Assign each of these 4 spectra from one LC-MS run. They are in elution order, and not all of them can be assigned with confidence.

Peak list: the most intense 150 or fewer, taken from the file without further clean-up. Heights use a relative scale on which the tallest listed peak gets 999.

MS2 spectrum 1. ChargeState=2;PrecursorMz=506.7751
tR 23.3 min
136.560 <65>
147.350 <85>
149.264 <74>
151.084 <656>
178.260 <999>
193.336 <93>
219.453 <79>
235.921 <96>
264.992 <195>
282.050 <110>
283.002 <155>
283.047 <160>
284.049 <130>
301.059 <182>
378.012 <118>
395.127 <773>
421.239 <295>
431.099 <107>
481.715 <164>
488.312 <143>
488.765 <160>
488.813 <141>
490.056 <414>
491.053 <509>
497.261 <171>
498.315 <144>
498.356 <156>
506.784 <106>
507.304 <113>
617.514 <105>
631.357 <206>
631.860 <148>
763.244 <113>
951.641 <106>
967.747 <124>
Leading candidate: no peptide assigned

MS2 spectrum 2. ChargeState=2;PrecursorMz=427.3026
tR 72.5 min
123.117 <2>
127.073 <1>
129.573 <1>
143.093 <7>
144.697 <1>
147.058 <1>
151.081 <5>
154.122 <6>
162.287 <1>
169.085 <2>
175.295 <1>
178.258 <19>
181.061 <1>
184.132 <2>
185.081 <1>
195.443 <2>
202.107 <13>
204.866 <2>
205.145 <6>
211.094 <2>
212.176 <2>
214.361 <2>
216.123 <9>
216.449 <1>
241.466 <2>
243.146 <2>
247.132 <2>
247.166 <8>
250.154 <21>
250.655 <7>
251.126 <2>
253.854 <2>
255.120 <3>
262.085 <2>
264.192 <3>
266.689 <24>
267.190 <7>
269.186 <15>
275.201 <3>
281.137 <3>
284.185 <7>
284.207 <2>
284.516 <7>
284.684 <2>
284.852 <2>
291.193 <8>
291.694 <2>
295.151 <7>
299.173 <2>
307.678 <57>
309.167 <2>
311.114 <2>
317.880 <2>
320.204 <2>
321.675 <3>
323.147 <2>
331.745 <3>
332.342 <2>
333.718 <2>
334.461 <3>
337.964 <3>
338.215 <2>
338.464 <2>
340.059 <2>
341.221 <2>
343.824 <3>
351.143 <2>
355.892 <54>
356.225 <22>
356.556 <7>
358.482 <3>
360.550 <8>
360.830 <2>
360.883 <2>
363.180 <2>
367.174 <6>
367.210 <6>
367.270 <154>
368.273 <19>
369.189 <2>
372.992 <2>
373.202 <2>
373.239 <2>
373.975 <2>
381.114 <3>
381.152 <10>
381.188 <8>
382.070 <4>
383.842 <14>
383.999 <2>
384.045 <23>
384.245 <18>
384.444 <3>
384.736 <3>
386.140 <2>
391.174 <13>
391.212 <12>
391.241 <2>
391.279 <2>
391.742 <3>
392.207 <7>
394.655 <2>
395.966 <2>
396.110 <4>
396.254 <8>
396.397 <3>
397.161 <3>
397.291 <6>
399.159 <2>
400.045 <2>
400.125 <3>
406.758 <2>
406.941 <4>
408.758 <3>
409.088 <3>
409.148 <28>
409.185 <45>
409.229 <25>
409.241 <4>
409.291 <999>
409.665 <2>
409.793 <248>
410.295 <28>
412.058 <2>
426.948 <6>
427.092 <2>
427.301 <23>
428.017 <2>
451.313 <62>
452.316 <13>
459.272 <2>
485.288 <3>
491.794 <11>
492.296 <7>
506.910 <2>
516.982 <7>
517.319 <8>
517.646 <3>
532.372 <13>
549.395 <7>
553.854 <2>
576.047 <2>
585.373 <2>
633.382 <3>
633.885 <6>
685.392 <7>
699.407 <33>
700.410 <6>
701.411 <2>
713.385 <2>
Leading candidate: none found

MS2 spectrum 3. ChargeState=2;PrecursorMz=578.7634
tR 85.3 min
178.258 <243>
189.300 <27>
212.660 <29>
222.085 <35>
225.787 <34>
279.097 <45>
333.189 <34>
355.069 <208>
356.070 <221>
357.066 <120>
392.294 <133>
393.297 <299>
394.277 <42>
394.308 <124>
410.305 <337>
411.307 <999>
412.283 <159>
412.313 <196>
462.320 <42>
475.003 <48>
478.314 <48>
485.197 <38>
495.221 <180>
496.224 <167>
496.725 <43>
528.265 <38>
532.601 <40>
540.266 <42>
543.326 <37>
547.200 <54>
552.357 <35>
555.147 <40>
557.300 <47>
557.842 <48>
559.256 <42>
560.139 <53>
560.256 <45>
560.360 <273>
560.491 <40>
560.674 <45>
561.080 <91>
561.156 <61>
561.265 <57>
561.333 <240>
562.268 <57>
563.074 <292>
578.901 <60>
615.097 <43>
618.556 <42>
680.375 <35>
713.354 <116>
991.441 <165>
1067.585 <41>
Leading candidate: unidentified

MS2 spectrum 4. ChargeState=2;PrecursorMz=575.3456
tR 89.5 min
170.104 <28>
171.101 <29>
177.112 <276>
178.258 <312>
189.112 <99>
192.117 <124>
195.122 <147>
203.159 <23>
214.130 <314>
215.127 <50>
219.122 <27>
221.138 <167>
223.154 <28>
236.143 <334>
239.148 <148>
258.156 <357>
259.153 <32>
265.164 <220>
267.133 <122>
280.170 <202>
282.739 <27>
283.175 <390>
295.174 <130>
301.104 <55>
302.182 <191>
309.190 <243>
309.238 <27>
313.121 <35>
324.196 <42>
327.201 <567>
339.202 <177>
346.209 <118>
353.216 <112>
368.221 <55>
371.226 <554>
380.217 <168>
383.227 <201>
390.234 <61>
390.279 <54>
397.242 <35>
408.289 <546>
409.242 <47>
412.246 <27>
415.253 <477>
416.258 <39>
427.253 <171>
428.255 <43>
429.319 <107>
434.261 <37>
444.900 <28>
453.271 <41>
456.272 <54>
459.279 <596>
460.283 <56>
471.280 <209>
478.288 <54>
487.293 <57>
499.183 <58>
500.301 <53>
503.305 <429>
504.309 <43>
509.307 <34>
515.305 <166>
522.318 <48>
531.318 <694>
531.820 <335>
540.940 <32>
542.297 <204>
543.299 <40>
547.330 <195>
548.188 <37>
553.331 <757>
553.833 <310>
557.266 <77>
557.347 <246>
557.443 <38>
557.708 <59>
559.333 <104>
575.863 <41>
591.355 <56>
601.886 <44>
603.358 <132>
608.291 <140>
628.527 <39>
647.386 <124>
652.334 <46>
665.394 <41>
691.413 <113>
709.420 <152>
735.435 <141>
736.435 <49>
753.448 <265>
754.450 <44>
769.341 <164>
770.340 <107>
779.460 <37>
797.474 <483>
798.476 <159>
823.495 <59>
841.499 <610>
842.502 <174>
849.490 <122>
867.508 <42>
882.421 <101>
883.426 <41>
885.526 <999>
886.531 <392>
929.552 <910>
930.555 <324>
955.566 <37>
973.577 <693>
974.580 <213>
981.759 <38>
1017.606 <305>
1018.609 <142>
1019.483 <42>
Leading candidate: no reliable match

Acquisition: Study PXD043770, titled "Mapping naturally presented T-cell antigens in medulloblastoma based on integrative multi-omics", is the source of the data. Sample: Homo sapiens. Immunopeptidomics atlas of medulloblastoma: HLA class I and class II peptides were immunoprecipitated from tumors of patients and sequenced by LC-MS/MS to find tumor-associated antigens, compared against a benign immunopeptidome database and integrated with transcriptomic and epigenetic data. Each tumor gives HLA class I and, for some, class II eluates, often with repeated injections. The peptides were not produced by a protease digestion step. How were the spectra acquired? On Orbitrap Fusion Lumos, using CID.